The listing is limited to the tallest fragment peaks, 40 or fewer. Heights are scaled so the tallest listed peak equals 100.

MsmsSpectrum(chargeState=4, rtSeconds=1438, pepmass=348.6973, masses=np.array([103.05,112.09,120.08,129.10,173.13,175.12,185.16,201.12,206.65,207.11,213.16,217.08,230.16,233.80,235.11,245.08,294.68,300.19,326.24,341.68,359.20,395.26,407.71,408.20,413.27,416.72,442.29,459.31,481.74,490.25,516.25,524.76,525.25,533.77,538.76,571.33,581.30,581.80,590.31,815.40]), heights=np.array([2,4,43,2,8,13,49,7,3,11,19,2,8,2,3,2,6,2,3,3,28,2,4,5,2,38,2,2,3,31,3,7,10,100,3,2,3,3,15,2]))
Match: LVLSFDEEKRR 0.99
PTMs: none
Chemical formula: C61H102N18O19
Calculated monoisotopic mass: 1390.7569 Da
Precursor mass error: +2.3 ppm
Matched intensity: 96%
Bond coverage: 8 of 10
Protein match: Nucleolar protein 12 (NOL12, Q9UGY1)
Protein's organism: Homo sapiens
What each peak is:
Imm-R-NH3: 112.09
Imm-F: 120.08
internal-LS-CO: 173.13
y(1): 175.12
a(2): 185.16
internal-LS: 201.12
internal-SF-CO: 207.11
b(2): 213.16
internal-DE-CO: 217.08
y(3)^2+: 230.16
internal-SF: 235.11
internal-DE: 245.08
y(4)^2+: 294.68
internal-VLS: 300.19
b(3): 326.24
y(5)^2+: 359.20
b(4)-H2O: 395.26
y(6)-H2O^2+: 407.71
y(6)-NH3^2+: 408.20
b(4): 413.27
y(6)^2+: 416.72
y(3)-NH3: 442.29
y(3): 459.31
y(7)-NH3^2+: 481.74
y(7)^2+: 490.25
y(8)-H2O^2+: 524.76
y(8)-NH3^2+: 525.25
y(8)^2+: 533.77
y(4)-NH3: 571.33
y(9)-H2O^2+: 581.30
y(9)-H2O^2+ 13C: 581.80
y(9)^2+: 590.31
y(6)-NH3: 815.40

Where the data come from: Organism: Homo sapiens. The protein sample was treated with trypsin for digestion. Fragmentation by HCD.